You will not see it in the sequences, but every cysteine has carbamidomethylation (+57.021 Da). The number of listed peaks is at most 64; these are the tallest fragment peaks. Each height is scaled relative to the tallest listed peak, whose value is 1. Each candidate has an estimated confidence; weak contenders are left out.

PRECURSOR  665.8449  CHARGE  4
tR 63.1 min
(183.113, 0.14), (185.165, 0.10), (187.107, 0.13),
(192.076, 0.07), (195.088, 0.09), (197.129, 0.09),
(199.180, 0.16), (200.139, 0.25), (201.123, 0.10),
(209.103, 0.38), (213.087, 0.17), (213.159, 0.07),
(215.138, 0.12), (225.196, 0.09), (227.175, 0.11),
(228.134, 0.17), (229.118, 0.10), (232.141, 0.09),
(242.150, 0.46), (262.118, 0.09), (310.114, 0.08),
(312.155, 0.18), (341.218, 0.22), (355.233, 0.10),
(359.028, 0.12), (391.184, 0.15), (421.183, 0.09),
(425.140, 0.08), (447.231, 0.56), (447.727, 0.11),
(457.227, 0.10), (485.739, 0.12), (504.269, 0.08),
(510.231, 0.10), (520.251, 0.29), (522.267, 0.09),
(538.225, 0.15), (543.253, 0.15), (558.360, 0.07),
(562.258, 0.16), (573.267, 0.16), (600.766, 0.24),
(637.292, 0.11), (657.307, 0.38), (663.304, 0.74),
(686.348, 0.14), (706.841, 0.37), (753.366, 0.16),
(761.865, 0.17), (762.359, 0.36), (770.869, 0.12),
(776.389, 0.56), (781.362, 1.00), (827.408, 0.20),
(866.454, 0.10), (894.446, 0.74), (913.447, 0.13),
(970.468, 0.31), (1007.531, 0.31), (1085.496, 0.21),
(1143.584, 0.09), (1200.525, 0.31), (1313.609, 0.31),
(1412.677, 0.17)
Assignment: AHPDVFNILLQVLDDGHITDSQGR (99%)
PTMs: none; Molecular formula: C116H182N34O38; Matched intensity: 91%; Cleavages seen: 18 of 23; From protein: ATP-dependent Clp protease ATP-binding subunit ClpC (clpC, C7G8T4)
Fragment annotation:
ion	m/z
y2	232.141
y4	447.231
y5	562.258
y6	663.304
y7	776.389
y8	913.447
y8++	457.227
y9	970.468
y9++	485.739
y10	1085.496
y10++	543.253
y11	1200.525
y11++	600.766
y12	1313.609
y12++	657.307
y13	1412.677
y13++	706.841
y14++	770.869
y15++	827.408
b2	209.103
b4	421.183
b5	520.251
b7	781.362
b7++	391.184
b8	894.446
b8++	447.727
b9	1007.531
b9++	504.269
y14-H2O++	761.865
y14-NH3++	762.359
a7	753.366
a8	866.454
VL-CO internal	185.165
GH internal	195.088
IT-H2O internal	197.129
IL-CO internal	199.180
NI-CO internal	200.139
LD-CO internal	201.123
PD internal	213.087
VL internal	213.159
IT internal	215.138
IL internal	227.175
NI internal	228.134
LD internal	229.118
LQ internal	242.150
FN internal	262.118
DGH internal	310.114
PDV internal	312.155
NIL internal	341.218
LLQ internal	355.233
DDGH internal	425.140
PDVFN internal	573.267
PDVFNI internal	686.348

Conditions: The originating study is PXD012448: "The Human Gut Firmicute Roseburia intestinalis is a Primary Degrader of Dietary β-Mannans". Sampled organism(s): Roseburia intestinalis L1-82. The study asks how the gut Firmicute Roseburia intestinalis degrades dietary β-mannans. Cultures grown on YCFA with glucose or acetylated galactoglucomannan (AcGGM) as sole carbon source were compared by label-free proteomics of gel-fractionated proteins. Conditions of this sample: strain: L1-82; genome: PRJNA30005; medium: YCFA with 0.5% glucose; time: mid-exponential phase. Enzymatic digestion was performed using trypsin. Mass spectrometer: Q Exactive. Fragmentation method: HCD.